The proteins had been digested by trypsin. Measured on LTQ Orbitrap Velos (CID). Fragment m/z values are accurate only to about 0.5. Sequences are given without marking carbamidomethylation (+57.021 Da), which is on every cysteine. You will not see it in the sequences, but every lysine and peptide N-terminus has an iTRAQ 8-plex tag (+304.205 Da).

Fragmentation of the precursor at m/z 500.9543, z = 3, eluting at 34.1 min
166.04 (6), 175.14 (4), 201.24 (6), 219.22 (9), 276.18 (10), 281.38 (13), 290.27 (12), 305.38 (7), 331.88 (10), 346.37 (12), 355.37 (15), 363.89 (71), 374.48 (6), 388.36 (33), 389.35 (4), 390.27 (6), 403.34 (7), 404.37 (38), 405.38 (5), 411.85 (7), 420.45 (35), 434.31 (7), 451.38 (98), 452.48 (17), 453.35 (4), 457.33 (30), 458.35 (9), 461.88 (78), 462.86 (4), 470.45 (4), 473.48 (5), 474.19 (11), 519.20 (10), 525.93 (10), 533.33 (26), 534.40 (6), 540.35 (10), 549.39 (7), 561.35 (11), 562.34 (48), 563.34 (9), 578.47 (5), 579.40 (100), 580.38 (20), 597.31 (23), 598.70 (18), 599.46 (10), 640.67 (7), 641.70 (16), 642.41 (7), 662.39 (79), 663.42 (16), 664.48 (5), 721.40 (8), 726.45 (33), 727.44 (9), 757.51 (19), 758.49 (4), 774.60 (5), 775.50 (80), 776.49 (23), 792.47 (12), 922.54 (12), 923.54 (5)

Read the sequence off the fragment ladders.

Precursor (3+) at m/z 500.9543: neutral mass 1499.841 Da.

From a start of water plus a proton (19.018), the y ions read from the C-terminal end:
y1 451.38: +432.36 = K(+304.21)
y2 579.40: +128.02 = Q
y3 726.45: +147.05 = tentatively F, or M(+15.99)
From: last y ion; to: whole peptide (MH+); difference: 774.40 = unidentified residues

Starting from a proton (1.007), the b series reads from the N-terminus:
b1 404.37: +403.36 = V with the terminal +304.21
b2 533.33: +128.96 = E
b3 662.39: +129.06 = E
b4 775.50: +113.11 = L/I
b5 922.54: +147.04 = tentatively F, or M(+15.99)
Step from the final b ion to the whole peptide (MH+ - H2O): 560.30 = a gap, perhaps K(+304.21) + Q

What the steps support is VEEL<147.04>QK; they leave the rest open. Mass does not tell L from I, so L stands for either.

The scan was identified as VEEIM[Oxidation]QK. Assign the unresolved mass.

M[Oxidation] weighs 147.035, for the gap of 147.04.
The peptide's calculated mass is 1499.848 Da.

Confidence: very high
Annotation: 451.38 y1, 579.40 y2, 290.27 y2++, 726.45 y3, 363.89 y3++, 420.45 y4++, 549.39 y6++, 404.37 b1, 533.33 b2, 662.39 b3, 331.88 b3++, 775.50 b4, 388.36 b4++, 922.54 b5, 461.88 b5++, 525.93 b6++, 434.31 y1-NH3, 561.35 y2-H2O, 562.34 y2-NH3, 540.35 y6-H2O++, 757.51 b4-H2O, 405.38 b1 iso1, 452.48 y1 iso1, 534.40 b2 iso1, 563.34 y2-NH3 iso1, 580.38 y2 iso1, 663.42 b3 iso1, 727.44 y3 iso1, 758.49 b4-H2O iso1, 776.49 b4 iso1, 923.54 b5 iso1